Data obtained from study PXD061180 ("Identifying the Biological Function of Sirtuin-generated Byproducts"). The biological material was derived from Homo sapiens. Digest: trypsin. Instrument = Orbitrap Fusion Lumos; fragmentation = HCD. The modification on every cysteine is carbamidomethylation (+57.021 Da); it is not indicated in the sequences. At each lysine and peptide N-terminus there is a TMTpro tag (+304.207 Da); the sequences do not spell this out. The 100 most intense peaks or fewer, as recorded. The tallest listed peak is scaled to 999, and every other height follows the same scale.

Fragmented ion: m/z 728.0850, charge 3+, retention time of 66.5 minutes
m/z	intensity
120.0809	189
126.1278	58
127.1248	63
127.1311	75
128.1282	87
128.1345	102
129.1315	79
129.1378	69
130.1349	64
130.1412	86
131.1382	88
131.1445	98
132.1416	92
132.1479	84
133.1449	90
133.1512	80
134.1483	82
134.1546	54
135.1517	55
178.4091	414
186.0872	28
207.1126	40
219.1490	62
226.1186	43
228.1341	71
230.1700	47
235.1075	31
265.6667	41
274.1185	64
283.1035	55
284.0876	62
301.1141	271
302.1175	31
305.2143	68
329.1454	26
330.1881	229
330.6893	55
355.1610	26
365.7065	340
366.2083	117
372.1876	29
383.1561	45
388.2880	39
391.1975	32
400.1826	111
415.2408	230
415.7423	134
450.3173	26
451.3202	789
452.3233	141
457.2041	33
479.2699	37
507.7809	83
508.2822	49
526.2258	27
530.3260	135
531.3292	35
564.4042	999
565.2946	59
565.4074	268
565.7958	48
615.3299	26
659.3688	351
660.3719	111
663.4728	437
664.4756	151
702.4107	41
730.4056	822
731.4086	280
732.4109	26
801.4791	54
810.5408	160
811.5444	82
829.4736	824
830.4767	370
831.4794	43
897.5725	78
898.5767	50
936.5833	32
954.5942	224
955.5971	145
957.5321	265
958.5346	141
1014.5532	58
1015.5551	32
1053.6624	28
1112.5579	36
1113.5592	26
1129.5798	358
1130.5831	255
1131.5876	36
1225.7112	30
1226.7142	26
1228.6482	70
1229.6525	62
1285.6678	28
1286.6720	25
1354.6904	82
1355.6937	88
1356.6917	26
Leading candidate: PQEAVQGDVGSFVLK (99%)
PTMs: only the fixed ones; Molecular formula: C86[13C]14H162N20[15N]4O29; Calculated mass: 2181.2291 Da; Backbone bonds with an ion: 13 of 14; Source protein: 2-hydroxyacyl-CoA lyase 2 (ILVBL, A1L0T0); Residues: 390-404; Protein's organism: Homo sapiens; Precursor neutral mass: 2181.233 Da; Order not shown by the fragments: P1-Q2
Labelled peaks:
120.08: immonium F
126.13: reporter ion
127.12: reporter ion
127.13: reporter ion
128.13: reporter ion
128.13: reporter ion
129.13: reporter ion
129.14: reporter ion
130.13: reporter ion
130.14: reporter ion
131.14: reporter ion
131.14: reporter ion
132.14: reporter ion
132.15: reporter ion
133.14: reporter ion
133.15: reporter ion
134.15: reporter ion
134.15: reporter ion
135.15: reporter ion
186.09: int. QG
207.11: int. SF-CO
228.13: int. VQ
235.11: int. SF
301.11: int. QGD
302.12: int. QGD iso1
305.21: cleaved tag
329.15: int. QEA
391.20: int. VGSF
400.18: int. VQGD
451.32: y(1)
452.32: y(1) iso1
530.33: b(2)
531.33: b(2) iso1
564.40: y(2)
565.41: y(2) iso1
659.37: b(3)
660.37: b(3) iso1
663.47: y(3)
664.48: y(3) iso1
702.41: a(4)
730.41: b(4)
731.41: b(4) iso1
732.41: b(4) iso2
801.48: a(5)
810.54: y(4)
811.54: y(4) iso1
829.47: b(5)
830.48: b(5) iso1
831.48: b(5) iso2
897.57: y(5)
898.58: y(5) iso1
936.58: y(6)-H2O
954.59: y(6)
955.60: y(6) iso1
957.53: b(6)
958.53: b(6) iso1
1014.55: b(7)
1015.56: b(7) iso1
1053.66: y(7)
1112.56: b(8)-NH3
1113.56: b(8)-NH3 iso1
1129.58: b(8)
1130.58: b(8) iso1
1131.59: b(8) iso2
1225.71: y(9)
1226.71: y(9) iso1
1228.65: b(9)
1229.65: b(9) iso1
1285.67: b(10)
1286.67: b(10) iso1
1354.69: b(11)-H2O
1355.69: b(11)-H2O iso1
1356.69: b(11)-H2O iso2